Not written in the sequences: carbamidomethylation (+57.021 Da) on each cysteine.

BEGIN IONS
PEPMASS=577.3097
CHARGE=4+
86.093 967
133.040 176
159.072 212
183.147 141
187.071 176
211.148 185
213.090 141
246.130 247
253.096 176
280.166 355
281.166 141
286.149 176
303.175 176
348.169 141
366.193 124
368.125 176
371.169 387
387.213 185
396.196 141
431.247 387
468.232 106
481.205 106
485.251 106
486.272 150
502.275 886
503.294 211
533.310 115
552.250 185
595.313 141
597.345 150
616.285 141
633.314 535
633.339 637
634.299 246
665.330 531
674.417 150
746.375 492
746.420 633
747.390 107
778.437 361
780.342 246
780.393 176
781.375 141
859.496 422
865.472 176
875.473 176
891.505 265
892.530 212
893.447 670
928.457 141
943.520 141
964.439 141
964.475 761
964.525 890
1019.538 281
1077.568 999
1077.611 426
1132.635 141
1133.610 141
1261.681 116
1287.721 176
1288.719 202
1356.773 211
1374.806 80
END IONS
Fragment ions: 303.175 = y2 +QR, 502.275 = y4 +AQ, 633.314 = y5 +M, 859.496 = y7 +LL, 187.071 = b2 +DA, 665.330 = b6, 780.342 = b7 +D, 893.447 = b8 +L, 964.475 = b9 +A, 1077.568 = b10 +L, 286.149 = y2-NH3, 485.251 = y4-NH3, 616.285 = y5-NH3, 481.205 = int. LDHD, 597.345 = int. PLCLL
Ranking:
1. DALLDHDLALPLCLLMAQQR, 0.99
Elemental formula: C100H168N28O30S2 | Theoretical neutral mass: 2305.1923 Da | Error: +7.6 ppm | Intensity explained: 34% | Backbone bonds with an ion: 10 of 19 | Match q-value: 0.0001 | Protein match: THO complex subunit 2 (THOC2, Q8NI27) | Location: 731-750 | Residues the ladder does not order: D1-A2, L3-H6, P11-C13, A17-Q18, Q19-R20

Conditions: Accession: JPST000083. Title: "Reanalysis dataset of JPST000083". Sample origin: Homo sapiens. Sample conditions: strain: 414C2 induced pluripotent stem cell line; material: cells. The peptides come from proteins digested with trypsin. Instrument of acquisition: TripleTOF 5600.